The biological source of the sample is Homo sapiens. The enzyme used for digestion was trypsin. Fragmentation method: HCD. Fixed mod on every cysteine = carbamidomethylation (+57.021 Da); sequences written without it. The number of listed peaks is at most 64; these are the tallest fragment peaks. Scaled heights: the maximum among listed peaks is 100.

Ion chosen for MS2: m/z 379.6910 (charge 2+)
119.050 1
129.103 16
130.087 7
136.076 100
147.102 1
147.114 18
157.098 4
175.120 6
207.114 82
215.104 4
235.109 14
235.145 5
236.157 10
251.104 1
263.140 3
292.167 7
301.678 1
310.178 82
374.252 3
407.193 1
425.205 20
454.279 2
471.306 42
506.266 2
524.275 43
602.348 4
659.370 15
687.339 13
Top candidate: AYVDYK (0.99)
Formula: C36H51N7O11
Error: +3.7 ppm
Explained intensity: 82%
Cleavages seen: 5 of 5
Precursor neutral mass: 757.367 Da
Order taken from the database: none
Ions assigned:
119.050 1 ?
129.103 16 y1-H2O
130.087 7 y1-NH3
136.076 100 imm(Y)
147.102 1 ?
147.114 18 y1
157.098 4 ?
175.120 6 ?
207.114 82 a2
215.104 4 int(VD)
235.109 14 b2
235.145 5 int(YV-CO)
236.157 10 ?
251.104 1 ?
263.140 3 int(YV)
292.167 7 y2-H2O
301.678 1 ?
310.178 82 y2
374.252 3 ?
407.193 1 y3-H2O
425.205 20 y3
454.279 2 ?
471.306 42 ?
506.266 2 y4-H2O
524.275 43 y4
602.348 4 ?
659.370 15 ?
687.339 13 y5